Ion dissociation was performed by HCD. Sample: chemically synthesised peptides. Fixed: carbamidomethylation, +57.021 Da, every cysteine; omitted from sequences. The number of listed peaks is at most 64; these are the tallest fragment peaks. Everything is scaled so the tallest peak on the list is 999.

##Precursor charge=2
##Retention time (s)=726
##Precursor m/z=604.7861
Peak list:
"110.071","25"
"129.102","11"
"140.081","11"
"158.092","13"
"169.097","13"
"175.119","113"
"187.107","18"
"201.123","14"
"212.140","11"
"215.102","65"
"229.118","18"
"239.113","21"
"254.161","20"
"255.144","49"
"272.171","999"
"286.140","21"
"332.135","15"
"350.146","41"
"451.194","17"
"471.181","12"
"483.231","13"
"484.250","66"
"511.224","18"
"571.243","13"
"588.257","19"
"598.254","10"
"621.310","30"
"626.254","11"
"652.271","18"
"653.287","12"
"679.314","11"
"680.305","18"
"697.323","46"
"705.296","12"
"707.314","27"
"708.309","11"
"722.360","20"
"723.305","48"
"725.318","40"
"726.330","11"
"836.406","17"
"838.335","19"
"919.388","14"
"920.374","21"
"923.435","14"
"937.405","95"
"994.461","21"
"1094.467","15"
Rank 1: VDASNTHPDPR
Estimated probability: 99%
Formula: C49H77N17O19 | Calculated mass: 1207.5582 Da | Intensity explained: 85% | Bond coverage: 8 of 10 | Neutral mass: 1207.558 Da | Residues the ladder does not order: V1-D2, P8-D9
Peak identities: 110.071 = H immonium | 158.092 = y1-NH3 | 175.119 = y1 | 187.107 = a2 | 215.102 = b2 | 239.113 = TH internal | 254.161 = y2-H2O | 255.144 = y2-NH3 | 272.171 = y2 | 286.140 = b3 | 350.146 = HPD internal | 451.194 = THPD internal | 484.250 = y4 | 571.243 = b6-NH3 | 588.257 = b6 | 621.310 = y5 | 697.323 = a7 | 707.314 = b7-H2O | 722.360 = y6 | 725.318 = b7 | 836.406 = y7 | 919.388 = b9-H2O | 920.374 = b9-NH3 | 923.435 = y8 | 937.405 = b9 | 994.461 = y9